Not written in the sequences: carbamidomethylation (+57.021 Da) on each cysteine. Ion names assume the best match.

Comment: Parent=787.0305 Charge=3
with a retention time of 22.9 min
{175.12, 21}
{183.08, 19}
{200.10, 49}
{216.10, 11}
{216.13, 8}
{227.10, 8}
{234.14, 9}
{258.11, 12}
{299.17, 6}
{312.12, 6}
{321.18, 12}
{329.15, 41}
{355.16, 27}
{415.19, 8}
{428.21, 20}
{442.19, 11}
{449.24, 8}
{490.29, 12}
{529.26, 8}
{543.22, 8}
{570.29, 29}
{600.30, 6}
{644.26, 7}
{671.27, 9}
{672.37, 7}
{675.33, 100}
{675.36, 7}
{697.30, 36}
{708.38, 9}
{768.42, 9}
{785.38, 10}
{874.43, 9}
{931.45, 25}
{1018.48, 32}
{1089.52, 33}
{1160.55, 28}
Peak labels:
b2-17: 183.08
b2: 200.10
internal QS: 216.10
y2-18: 216.13
internal PE: 227.10
y2: 234.14
internal QE: 258.11
b3-17: 312.12
y3: 321.18
b3: 329.15
internal QPE: 355.16
b4: 428.21
internal PEQS: 442.19
y4: 449.24
b5: 529.26
internal PEQSK: 570.29
b6: 600.30
y6: 675.33
y7-18: 785.38
y8: 874.43
y9: 931.45
y10: 1018.48
y11: 1089.52
y12: 1160.55
Best match: AQEVTADNNQQAASGAQPEQSKS (confidence 0.99)
Molecular formula: C93H151N31O41
Calculated mass: 2358.0684 Da
Error: +0.5 ppm
Backbone bonds with an ion: 14 of 22
Source protein: Multidrug efflux pump subunit AcrA (acrA, P0AE07)
Protein positions: 375-397
Taxon: Escherichia coli
Precursor neutral mass: 2358.070 Da

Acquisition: Taxonomy: Escherichia coli. The sample: run type: fraction series; strain: K12; material: affinity pull-down eluate from cell lysate; genotype: SPA-tagged rpoB; treatment: anti-FLAG pull-down, bait RpoB; extract: sulfo-SDA crosslinked tryptic peptides, peptide size exclusion fraction; fraction: SEC fraction 10. The proteins underwent trypsin digestion. The spectra were recorded on Orbitrap Fusion Lumos.